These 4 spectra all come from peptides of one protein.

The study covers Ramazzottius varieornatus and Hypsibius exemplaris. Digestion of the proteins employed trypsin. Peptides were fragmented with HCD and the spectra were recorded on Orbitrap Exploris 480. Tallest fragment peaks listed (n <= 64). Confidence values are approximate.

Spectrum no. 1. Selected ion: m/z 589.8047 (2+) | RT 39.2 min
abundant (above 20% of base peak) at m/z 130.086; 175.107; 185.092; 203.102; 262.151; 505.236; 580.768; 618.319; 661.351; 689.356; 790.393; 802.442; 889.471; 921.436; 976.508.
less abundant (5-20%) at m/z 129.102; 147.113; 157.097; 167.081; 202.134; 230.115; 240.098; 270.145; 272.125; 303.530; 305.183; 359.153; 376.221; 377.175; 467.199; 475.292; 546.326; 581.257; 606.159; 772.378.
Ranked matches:
#1 TTSSLAIQDSR - 0.99
Peak assignments: 689.356 = y6 | 976.508 = y9 | 262.151 = y2 | 618.319 = y5 | 175.107 = a2 | 203.102 = b2 | 889.471 = y8 | 505.236 = y4 | 185.092 = b2-H2O | 377.175 = y3 | 272.125 = b3-H2O | 359.153 = b4-H2O

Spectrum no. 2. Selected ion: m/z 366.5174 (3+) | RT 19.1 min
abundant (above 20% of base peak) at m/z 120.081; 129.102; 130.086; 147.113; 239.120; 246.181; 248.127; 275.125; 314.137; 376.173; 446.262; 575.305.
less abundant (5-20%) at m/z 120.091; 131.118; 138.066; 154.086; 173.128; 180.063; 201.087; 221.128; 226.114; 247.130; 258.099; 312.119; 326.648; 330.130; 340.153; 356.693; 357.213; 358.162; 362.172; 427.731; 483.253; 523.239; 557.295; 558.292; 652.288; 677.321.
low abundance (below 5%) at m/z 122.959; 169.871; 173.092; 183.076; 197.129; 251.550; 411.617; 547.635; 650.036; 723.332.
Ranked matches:
#1 HHTFEAEVK - 0.99
Peak assignments: 120.081 = F immonium | 275.125 = b2 | 147.113 = y1 | 129.102 = y1-H2O | 130.086 = y1-NH3 | 246.181 = y2 | 376.173 = b3 | 575.305 = y5 | 446.262 = y4 | 201.087 = int. EA | 357.213 = y3-H2O | 557.295 = y5-H2O | 138.066 = b2²⁺ | 330.130 = int. EAE | 326.648 = b5²⁺ | 358.162 = b3-H2O | 312.119 = int. EAE-H2O | 247.130 = a2 | 523.239 = b4 | 652.288 = b5 | 183.076 = int. EA-H2O | 723.332 = b6 | 173.092 = int. EA-CO

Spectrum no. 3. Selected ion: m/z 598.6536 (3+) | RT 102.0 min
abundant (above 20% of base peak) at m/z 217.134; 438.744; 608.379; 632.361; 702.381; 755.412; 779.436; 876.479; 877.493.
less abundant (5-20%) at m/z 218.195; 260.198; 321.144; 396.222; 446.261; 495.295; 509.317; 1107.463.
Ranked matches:
#1 IPQVAVM(+15.99)YPFSVGELK - 0.99
Peak assignments: 876.479 = y8 | 608.379 = b6 | 632.361 = y6 | 755.412 = b7 | 779.436 = y7 | 438.744 = y8²⁺ | 495.295 = int. PQVAV | 260.198 = y2 | 446.261 = y4 | 509.317 = b5 | 396.222 = int. PQVA

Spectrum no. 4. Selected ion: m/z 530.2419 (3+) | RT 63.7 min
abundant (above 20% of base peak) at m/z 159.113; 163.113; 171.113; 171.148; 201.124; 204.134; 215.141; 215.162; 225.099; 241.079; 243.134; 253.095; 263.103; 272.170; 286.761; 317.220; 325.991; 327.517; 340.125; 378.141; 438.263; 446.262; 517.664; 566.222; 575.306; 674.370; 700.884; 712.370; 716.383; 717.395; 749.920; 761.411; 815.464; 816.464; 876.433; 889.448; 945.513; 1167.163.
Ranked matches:
#1 SHDPEFDSVEELGK - 0.99
Peak assignments: 340.125 = b3 | 575.306 = y5 | 566.222 = b5 | 159.113 = y3²⁺ | 204.134 = y2 | 225.099 = b2 | 317.220 = y3 | 674.370 = y6 | 761.411 = y7 | 876.433 = y8 | 446.262 = y4

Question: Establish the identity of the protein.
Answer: Spectrin beta chain (RvY_10260-1, A0A1D1VL71, Ramazzottius varieornatus).